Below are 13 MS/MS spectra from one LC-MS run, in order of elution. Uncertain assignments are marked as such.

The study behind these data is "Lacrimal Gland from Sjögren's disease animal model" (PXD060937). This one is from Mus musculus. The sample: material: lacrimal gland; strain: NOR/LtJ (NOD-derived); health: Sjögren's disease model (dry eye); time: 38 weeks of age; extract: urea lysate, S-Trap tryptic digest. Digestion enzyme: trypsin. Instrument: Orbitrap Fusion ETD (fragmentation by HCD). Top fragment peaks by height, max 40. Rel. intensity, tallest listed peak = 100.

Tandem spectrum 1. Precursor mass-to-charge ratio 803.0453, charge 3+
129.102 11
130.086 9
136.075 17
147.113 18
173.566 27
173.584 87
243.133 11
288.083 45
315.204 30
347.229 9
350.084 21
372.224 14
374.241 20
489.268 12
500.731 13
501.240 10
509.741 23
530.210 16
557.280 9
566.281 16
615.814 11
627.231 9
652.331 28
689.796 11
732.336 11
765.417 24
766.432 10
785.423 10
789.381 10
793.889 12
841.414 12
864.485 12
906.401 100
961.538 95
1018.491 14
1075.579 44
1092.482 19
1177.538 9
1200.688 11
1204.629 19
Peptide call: TEALNHHNTLVC[Methylthio]SVTDFYPAK with an M+1 precursor
Chance of being right: 90%
Other possibilities: none found
Intensity explained: 19%
Peak labels: 147.113 = y1, 315.204 = y3, 841.414 = y7, 509.741 = b9^2, 566.281 = b10^2, 615.814 = b11^2, 129.102 = y1-18, 130.086 = y1-17, 500.731 = b9-18^2, 557.280 = b10-18^2, 136.075 = imm. Y

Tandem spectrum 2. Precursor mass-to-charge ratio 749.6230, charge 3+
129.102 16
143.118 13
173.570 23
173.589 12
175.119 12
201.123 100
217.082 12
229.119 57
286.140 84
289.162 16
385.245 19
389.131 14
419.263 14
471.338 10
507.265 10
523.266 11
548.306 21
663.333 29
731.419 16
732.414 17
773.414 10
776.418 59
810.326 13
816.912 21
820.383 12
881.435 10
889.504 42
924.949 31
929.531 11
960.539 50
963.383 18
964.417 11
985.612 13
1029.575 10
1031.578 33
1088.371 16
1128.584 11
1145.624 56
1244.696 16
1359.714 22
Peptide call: GYIGTHC[Methylthio]GQPVC[Methylthio]ESGC[Methylthio]LN[Deamidated]GGR
Chance of being right: 75%
Other possibilities: none of these (25%)
Peak labels: 175.119 = y1, 289.162 = y3, 810.326 = y8, 1088.371 = y10, 963.383 = b9

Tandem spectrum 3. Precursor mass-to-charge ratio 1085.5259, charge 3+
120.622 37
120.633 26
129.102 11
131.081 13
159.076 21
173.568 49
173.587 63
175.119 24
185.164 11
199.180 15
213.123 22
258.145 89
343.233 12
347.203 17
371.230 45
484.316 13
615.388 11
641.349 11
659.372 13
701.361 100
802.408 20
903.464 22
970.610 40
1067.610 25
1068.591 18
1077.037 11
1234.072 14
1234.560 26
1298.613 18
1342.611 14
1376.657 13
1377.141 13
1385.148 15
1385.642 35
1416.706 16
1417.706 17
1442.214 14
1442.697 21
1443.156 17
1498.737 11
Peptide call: SAVLISSKPGCFVAGADINMLSSCTTPQEATR
Chance of being right: 90%
Other possibilities: none found
Precursor mass error: -6.8 ppm
Intensity explained: 43%
Species: Mus musculus
Peak labels: 175.119 = y1, 347.203 = y3, 701.361 = y6, 802.408 = y7, 903.464 = y8, 1342.611 = y26^2, 1442.697 = y28^2, 159.076 = b2, 258.145 = b3, 371.230 = b4, 484.316 = b5, 1377.141 = y27-18^2, 131.081 = a2, 343.233 = a4

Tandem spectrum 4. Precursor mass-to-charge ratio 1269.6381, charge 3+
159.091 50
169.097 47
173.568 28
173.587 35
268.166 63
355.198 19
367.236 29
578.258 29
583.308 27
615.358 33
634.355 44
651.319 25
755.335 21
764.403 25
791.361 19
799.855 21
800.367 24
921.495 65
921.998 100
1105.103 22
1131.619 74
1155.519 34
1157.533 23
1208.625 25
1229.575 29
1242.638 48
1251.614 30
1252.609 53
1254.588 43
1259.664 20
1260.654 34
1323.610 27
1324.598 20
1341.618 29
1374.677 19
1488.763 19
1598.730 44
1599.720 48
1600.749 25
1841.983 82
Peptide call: INNAHTIGC[Methylthio]NAVSWAPAVVPGSLIDQPSGQKPNYIK with an M+1 precursor
Chance of being right: 35%
Other possibilities: INNAHTIGC[Methylthio]NAVSWAPAVVPGSLIDQ[Deamidated]PSGQKPNYIK (15%); none of these (50%)
Peak labels, assuming the first: 634.355 = y5, 1131.619 = y10, 1259.664 = y11, 1374.677 = y12, 1841.983 = y17, 921.495 = y17^2, 651.319 = b6, 764.403 = b7, 1155.519 = b11, 578.258 = b11^2, 1254.588 = b12, 1341.618 = b13, 1598.730 = b15, 799.855 = b15^2, 1242.638 = y11-17, 1323.610 = b13-18, 1324.598 = b13-17, 755.335 = b14-18^2, 791.361 = b15-17^2, 169.097 = AP internal, 268.166 = PAV internal, 355.198 = PGSL internal, 367.236 = PAVV internal, 583.308 = PGSLID internal, 159.091 = imm. W, 921.998 = y17^2 iso1, 1599.720 = b15 iso1

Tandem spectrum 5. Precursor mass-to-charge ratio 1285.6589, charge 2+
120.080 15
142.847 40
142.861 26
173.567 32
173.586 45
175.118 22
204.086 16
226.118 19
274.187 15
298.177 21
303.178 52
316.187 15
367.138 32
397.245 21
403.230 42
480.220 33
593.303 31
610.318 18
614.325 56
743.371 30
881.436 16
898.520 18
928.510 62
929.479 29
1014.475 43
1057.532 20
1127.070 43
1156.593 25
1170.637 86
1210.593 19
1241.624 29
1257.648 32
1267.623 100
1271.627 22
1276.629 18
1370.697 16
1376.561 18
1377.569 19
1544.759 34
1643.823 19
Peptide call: AVFPQN[Deamidated]GLVVSSVDVQSVEPVDQR
Chance of being right: 90%
Other possibilities: AVFPQ[Deamidated]NGLVVSSVDVQSVEPVDQR (5%)
Precursor mass error: +0.3 ppm
Intensity explained: 35%
Species: Mus musculus
Peak labels, assuming the first: 175.118 = y1, 303.178 = y2, 614.325 = y5, 743.371 = y6, 929.479 = y8, 1057.532 = y9, 1156.593 = y10, 1271.627 = y11, 1370.697 = y12, 1544.759 = y14, 1643.823 = y15, 1127.070 = y21^2, 1241.624 = y23-17^2, 610.318 = PQN[Deamidated]GLV internal, 120.080 = imm. F

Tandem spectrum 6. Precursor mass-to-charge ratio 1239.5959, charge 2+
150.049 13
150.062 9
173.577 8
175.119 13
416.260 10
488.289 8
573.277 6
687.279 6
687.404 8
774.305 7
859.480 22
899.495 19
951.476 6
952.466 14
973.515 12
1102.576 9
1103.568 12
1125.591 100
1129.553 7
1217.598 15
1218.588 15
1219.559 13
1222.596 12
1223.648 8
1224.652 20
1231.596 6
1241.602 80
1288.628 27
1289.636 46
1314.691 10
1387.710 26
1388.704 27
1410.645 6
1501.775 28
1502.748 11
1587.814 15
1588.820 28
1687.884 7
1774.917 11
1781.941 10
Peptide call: VSNGAGSMSVSLVADEN[Deamidated]PFAQGALR
Chance of being right: 40%
Other possibilities: none of these (60%)
Peak labels: 175.119 = y1, 416.260 = y4, 859.480 = y8, 1103.568 = y10, 1218.588 = y11, 1289.636 = y12, 1388.704 = y13, 1501.775 = y14, 1588.820 = y15, 1687.884 = y16, 1774.917 = y17, 573.277 = b7, 687.279 = b8-17, 774.305 = b9-17

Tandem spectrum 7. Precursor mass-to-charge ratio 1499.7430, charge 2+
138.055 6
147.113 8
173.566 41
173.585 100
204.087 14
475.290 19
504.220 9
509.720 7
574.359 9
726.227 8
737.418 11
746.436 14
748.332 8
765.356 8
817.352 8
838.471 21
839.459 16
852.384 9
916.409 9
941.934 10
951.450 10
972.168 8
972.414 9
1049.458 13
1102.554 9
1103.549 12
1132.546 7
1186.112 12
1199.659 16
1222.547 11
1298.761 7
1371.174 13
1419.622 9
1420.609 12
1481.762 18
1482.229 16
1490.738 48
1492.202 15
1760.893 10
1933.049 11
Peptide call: QELEQHSVDTASTSDAVTFITYVQSLK with an M+1 precursor
Chance of being right: 90%
Other possibilities: none found
Intensity explained: 33%
Species: Mus musculus
Peak labels: 147.113 = y1, 475.290 = y4, 574.359 = y5, 737.418 = y6, 838.471 = y7, 1199.659 = y10, 1298.761 = y11, 765.356 = b6, 852.384 = b7, 951.450 = b8, 748.332 = b6-17, 1049.458 = b9-17, 941.934 = b18-17^2, 1490.738 = p-17^2

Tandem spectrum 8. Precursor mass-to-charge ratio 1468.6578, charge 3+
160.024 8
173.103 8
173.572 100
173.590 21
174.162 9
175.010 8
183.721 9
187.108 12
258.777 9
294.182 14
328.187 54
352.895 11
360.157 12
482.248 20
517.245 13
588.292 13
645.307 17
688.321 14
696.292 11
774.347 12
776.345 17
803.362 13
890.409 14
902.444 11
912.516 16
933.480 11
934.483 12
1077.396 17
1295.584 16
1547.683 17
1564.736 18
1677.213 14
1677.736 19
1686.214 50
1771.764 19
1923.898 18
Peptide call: VLDVSNSFAVPFDEDDKDDSVWFLDHDYLENMYGMFK with an M+1 precursor
Chance of being right: 90%
Other possibilities: none found
Intensity explained: 41%
Species: Mus musculus
Peak labels: 294.182 = y2, 482.248 = y4, 645.307 = y5, 776.345 = y6, 1295.584 = y10, 1547.683 = y12, 774.347 = y12^2, 1686.214 = y27^2, 328.187 = b3, 933.480 = b9, 1677.213 = y27-18^2, 360.157 = PFD internal, 934.483 = b9 iso1

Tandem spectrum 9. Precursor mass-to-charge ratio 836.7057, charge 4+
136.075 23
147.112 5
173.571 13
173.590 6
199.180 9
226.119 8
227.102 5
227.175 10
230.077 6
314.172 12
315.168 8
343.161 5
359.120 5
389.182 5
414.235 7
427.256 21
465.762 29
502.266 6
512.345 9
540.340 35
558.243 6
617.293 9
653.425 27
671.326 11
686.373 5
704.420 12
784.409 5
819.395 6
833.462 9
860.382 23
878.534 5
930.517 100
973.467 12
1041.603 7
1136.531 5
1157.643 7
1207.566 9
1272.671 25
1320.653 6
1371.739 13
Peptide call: ILAELLPQYLDQDLYAIVN[Deamidated]GGIPETTELLK
Chance of being right: 90%
Other possibilities: none found
Precursor mass error: +2.6 ppm
Intensity explained: 81%
Peak labels: 147.112 = y1, 704.420 = y6, 833.462 = y7, 930.517 = y8, 465.762 = y8^2, 1157.643 = y11, 1272.671 = y12, 1371.739 = y13, 686.373 = y13^2, 227.175 = b2, 427.256 = b4, 540.340 = b5, 653.425 = b6, 878.534 = b8, 1041.603 = b9, 199.180 = a2, 512.345 = a5, 226.119 = PQ internal, 227.102 = PE internal, 230.077 = N[Deamidated]GG internal, 314.172 = LAE internal, 343.161 = N[Deamidated]GGI internal, 359.120 = DQD internal, 389.182 = PQY internal, 502.266 = LPQY internal, 558.243 = PETTE internal, 617.293 = PQYLD internal, 671.326 = PETTEL internal, 136.075 = imm. Y

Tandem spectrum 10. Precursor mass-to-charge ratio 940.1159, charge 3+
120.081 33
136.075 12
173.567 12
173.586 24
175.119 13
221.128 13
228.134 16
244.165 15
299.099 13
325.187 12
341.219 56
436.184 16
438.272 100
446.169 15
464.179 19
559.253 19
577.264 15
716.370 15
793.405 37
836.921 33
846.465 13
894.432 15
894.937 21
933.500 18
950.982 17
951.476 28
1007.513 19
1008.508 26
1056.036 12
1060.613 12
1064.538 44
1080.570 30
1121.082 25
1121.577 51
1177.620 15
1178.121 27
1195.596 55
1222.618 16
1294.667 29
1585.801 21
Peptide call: TFPVQEYFLEDC[Methylthio]IQMTQFIPPPK with an M+1 precursor
Chance of being right: 50%
Other possibilities: none of these (50%)
Peak labels: 244.165 = y2, 341.219 = y3, 438.272 = y4, 894.432 = y15-18^2, 894.937 = y15-17^2, 221.128 = a2, 325.187 = PVQ internal, 120.081 = imm. F, 136.075 = imm. Y

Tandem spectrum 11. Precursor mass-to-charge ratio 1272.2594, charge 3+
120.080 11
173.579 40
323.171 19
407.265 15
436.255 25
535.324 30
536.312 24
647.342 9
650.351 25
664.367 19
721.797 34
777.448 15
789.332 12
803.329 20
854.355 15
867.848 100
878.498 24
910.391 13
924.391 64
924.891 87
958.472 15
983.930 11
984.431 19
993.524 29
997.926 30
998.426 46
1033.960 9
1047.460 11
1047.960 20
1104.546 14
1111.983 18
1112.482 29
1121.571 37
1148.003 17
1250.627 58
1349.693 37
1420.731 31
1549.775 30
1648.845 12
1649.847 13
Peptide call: ATPPQIVN[Deamidated]GNHYC[Methylthio]GDYELFVEAVEQDTLQEFLK
Chance of being right: 50%
Other possibilities: ATPPQIVNGN[Deamidated]HYC[Methylthio]GDYELFVEAVEQDTLQEFLK (10%); ATPPQIVNGNHYC[Methylthio]GDYELFVEAVEQDTLQEFLK with an M+1 precursor (10%); none of these (30%)
Peak labels, assuming the first: 407.265 = y3, 536.312 = y4, 664.367 = y5, 777.448 = y6, 878.498 = y7, 993.524 = y8, 1250.627 = y10, 1349.693 = y11, 1420.731 = y12, 1549.775 = y13, 1648.845 = y14, 647.342 = y5-17, 1104.546 = y9-17, 323.171 = PPQ internal, 436.255 = PPQI internal, 535.324 = PPQIV internal, 650.351 = PPQIVN[Deamidated] internal, 120.080 = imm. F, 1649.847 = y14 iso1

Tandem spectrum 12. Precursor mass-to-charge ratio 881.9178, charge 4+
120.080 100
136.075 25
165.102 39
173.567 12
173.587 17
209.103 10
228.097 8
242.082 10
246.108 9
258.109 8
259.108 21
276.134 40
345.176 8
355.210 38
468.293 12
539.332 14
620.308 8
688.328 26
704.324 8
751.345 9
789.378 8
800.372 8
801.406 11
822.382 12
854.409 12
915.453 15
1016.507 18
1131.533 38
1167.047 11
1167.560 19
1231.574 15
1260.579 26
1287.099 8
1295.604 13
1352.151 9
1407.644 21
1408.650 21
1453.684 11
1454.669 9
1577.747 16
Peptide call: FQSSAVMALQEASEAYLVGLFEDTNLC[Methylthio]AIHAK plus a sodium ion in place of a proton (+21.982 Da), site not determined
Chance of being right: 90%
Other possibilities: none found
Peak labels: 355.210 = y3, 468.293 = y4, 539.332 = y5, 688.328 = y6, 801.406 = y7, 915.453 = y8, 1016.507 = y9, 1131.533 = y10, 1260.579 = y11, 1407.644 = y12, 704.324 = y12^2, 1577.747 = y14, 789.378 = y14^2, 1167.047 = y21^2, 1231.574 = y22^2, 1295.604 = y23^2, 1352.151 = y24^2, 276.134 = b2, 620.308 = b6, 751.345 = b7, 822.382 = b8, 1287.099 = y23-17^2, 259.108 = b2-17, 209.103 = HA internal, 228.097 = SSA-18 internal, 246.108 = SSA internal, 258.109 = QE internal, 345.176 = SSAV internal, 120.080 = imm. F, 136.075 = imm. Y, 1408.650 = y12 iso1

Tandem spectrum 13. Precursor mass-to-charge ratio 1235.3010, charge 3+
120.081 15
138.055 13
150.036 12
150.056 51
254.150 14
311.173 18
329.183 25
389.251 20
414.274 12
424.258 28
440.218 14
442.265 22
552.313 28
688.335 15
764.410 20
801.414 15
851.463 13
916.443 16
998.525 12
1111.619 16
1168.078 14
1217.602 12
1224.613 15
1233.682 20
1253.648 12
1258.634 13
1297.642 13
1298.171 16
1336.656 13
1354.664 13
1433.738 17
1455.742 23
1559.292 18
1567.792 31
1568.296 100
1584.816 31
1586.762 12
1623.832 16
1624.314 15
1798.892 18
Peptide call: GTIGLQPGDSALFIN[Deamidated]GLHIDLDTQDIFSLFDTLR
Chance of being right: 90%
Other possibilities: none found
Precursor mass error: +0.8 ppm
Intensity explained: 52%
Species: Mus musculus
Peak labels: 389.251 = y3, 851.463 = y7, 998.525 = y8, 1111.619 = y9, 1455.742 = y12, 1798.892 = y15, 1567.792 = y28^2, 329.183 = b4, 442.265 = b5, 1559.292 = y28-17^2, 254.150 = b3-18, 311.173 = b4-18, 424.258 = b5-18, 552.313 = b6-18, 414.274 = a5, 120.081 = imm. F, 1568.296 = y28^2 iso1